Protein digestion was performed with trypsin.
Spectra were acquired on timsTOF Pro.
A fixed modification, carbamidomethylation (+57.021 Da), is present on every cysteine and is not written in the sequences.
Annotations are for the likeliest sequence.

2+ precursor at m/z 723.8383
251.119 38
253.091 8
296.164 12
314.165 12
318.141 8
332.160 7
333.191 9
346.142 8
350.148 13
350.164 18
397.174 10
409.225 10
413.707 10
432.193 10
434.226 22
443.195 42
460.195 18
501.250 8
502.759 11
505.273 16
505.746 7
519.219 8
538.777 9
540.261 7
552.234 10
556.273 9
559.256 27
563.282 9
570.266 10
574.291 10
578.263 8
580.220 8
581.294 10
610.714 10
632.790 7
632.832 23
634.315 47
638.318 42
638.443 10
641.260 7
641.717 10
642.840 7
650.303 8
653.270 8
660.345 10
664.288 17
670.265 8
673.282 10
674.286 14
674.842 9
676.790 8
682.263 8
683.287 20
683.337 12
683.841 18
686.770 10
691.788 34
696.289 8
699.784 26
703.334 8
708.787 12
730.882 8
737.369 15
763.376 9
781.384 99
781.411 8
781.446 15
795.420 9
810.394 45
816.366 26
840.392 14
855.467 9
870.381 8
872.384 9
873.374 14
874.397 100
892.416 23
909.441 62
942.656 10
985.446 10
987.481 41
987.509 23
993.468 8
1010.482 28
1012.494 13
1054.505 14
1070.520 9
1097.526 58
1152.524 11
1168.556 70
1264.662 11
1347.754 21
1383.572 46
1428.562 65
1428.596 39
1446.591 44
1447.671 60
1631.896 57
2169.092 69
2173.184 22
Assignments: y3 +SAR at 333.191, y5 +AT at 505.273, y6 +E at 634.315, y7 +F at 781.384, y8 +Q at 909.441, y9 +T at 1010.482, y9++ at 505.746, y10 +S at 1097.526, y11 +A at 1168.556, y12++ +M at 650.303, b3 +FMA at 350.148, y7-H2O at 763.376, y8-NH3 at 892.416, y9-NH3 at 993.468, y10-H2O++ at 540.261, a2 at 251.119
Peptide: FMASTQFEATSAR
Probability: 0.99
Runners-up: nothing close
Modified residues: none; Formula: C62H95N17O21S; Monoisotopic mass: 1445.6609 Da; Mass error: +0.8 ppm; Share of listed intensity explained: 25%; Observed mass: 1445.662 Da